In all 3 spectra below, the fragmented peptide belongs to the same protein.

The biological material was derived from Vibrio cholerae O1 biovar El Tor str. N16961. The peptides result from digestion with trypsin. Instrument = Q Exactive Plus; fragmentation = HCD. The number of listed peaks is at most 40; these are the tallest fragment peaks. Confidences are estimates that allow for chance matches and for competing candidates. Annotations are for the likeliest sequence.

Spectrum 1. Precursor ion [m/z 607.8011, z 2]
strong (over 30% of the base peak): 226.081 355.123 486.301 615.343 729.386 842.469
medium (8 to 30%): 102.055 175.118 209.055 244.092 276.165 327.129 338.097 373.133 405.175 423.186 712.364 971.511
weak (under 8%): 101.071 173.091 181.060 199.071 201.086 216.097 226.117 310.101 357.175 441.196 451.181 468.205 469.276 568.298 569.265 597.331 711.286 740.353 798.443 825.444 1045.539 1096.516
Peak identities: a1+ (102.055); y1+ (175.118); a2+ (216.097); b2-H2O+ (226.081); b2+ (244.092); y2+ (276.165); b3-H2O+ (355.123); int. NEL (357.175); b3+ (373.133); b4-H2O+ (468.205); y4-NH3+ (469.276); y4+ (486.301); y5-H2O+ (597.331); y5+ (615.343); b6-H2O+ (711.286); y6-NH3+ (712.364); y6+ (729.386); y7-NH3+ (825.444); y7+ (842.469); y8+ (971.511)
ID: ENELNEPLTR
P(correct): 99%

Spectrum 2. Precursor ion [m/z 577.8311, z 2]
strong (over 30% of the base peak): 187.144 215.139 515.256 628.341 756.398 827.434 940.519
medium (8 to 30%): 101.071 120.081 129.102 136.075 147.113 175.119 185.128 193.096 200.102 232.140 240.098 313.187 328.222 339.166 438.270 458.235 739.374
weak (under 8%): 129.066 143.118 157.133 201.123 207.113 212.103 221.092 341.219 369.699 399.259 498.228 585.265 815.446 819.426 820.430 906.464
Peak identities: Imm-Q (101.071); int. LA-CO (157.133); y1+ (175.119); int. LA (185.128); a2+ (187.144); int. AQ (200.102); b2+ (215.139); y2+ (232.140); int. LAQ (313.187); b3+ (328.222); y7-H2O++ (369.699); b4+ (399.259); y4+ (458.235); y5-NH3+ (498.228); y5+ (515.256); y6+ (628.341); y7-NH3+ (739.374); y7+ (756.398); y8+ (827.434); y9+ (940.519)
ID: TILAQLGPEGR
P(correct): 99%

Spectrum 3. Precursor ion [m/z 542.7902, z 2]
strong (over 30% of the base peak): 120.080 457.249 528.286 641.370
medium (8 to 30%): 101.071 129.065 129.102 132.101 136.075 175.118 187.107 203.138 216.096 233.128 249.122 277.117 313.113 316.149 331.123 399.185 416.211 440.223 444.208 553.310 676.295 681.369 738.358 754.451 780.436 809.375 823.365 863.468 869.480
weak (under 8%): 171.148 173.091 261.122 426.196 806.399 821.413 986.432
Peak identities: a2+ (101.071); b2+ (129.065); y1+ (175.118); b3+ (216.096); b4-H2O+ (313.113); int. SDI (316.149); b4+ (331.123); a5+ (416.211); b5-H2O+ (426.196); y4-NH3+ (440.223); b5+ (444.208); y4+ (457.249); y5+ (528.286); y6+ (641.370); y7+ (754.451); y8+ (869.480)
ID: GASDILAPQGR
P(correct): 99%

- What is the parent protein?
  Ribosomal RNA small subunit methyltransferase H (rsmH, Q9KPF9).

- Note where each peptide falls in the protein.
  TILAQLGPEGR (40-50), ENELNEPLTR (173-182), GASDILAPQGR (229-239).

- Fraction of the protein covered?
  10% of the sequence (32 out of 316 residues).